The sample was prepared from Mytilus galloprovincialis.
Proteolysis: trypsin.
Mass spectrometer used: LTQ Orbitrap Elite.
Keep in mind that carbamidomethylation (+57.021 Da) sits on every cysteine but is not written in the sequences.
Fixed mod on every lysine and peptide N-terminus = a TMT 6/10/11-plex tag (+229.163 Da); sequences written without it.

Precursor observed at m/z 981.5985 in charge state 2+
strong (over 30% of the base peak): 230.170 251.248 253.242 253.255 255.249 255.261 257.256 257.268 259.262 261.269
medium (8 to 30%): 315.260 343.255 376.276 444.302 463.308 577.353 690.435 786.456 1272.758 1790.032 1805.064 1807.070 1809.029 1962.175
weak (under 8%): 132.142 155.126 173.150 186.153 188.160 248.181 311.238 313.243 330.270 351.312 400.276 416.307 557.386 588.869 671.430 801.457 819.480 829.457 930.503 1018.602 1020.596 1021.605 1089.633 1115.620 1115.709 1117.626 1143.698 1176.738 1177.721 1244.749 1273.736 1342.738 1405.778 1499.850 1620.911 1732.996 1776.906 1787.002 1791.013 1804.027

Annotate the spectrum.
ion	m/z
tag ion	230.170
a1	315.260
b1	343.255
y1	376.276
a2	416.307
b2	444.302
y2	463.308
b3	557.386
y3	577.353
y6++	588.869
b4	671.430
y4	690.435
b5	786.456
y5	819.480
y6	1176.738
b7	1272.758
precursor	1962.175

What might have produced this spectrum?
LTLNDKEINSK
Assignment confidence: confident, 99%

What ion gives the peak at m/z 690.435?
m/z 690.435 is labelled y4, which refers to the last 4 residues (INSK), charge 1+.

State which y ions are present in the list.
y1, y2, y3, y4, y5 and y6.

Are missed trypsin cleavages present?
1, after K6.